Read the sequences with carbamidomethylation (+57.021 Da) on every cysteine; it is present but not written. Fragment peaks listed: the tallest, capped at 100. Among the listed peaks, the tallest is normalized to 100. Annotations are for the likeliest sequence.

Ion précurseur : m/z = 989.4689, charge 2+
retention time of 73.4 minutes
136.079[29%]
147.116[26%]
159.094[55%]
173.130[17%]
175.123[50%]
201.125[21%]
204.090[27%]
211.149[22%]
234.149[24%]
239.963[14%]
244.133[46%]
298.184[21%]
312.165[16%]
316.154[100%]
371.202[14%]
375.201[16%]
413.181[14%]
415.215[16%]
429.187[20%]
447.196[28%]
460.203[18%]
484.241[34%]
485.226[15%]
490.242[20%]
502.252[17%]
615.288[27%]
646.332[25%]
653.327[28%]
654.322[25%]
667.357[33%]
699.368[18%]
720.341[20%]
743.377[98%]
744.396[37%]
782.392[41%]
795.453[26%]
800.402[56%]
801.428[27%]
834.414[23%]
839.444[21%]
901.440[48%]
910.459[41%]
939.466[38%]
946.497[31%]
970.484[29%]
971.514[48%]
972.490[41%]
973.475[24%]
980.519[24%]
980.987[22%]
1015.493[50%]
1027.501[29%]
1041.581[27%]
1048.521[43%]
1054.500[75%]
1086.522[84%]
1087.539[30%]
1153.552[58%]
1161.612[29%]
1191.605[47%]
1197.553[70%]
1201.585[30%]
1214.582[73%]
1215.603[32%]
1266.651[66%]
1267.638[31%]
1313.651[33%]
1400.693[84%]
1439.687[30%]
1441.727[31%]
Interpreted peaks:
y_1 147.116
immonium W 159.094
a_2 173.130
b_2 201.125
y_2 234.149
b_3 316.154
b_4-18 429.187
b_4 447.196
y_5 646.332
y_6 743.377
y_7-18 782.392
y_7 800.402
y_8 901.440
y_9 1015.493
y_10 1086.522
y_11-17 1197.553
y_11 1214.582
y_12 1313.651
y_13 1400.693
Rank 1: SLDMMSVQANTGPPWESK
Assignment confidence: 99%
PTMs: none
Calculated mass: 1976.8972 Da
Share of listed intensity explained: 38%
Bond coverage: 14 of 17
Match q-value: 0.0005
Source protein: Protein O-glucosyltransferase 2 (POGLUT2, Q6UW63)
Species: Homo sapiens
Measured neutral mass: 1976.923 Da
Cleavage: one end was not made by the enzyme
Order taken from the database: S1-L2, P14-E16

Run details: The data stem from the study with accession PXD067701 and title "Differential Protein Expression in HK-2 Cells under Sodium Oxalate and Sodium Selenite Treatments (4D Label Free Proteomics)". Material from Homo sapiens was analysed. For digestion, trypsin was used. MS2 spectra: HCD, acquired on Q Exactive.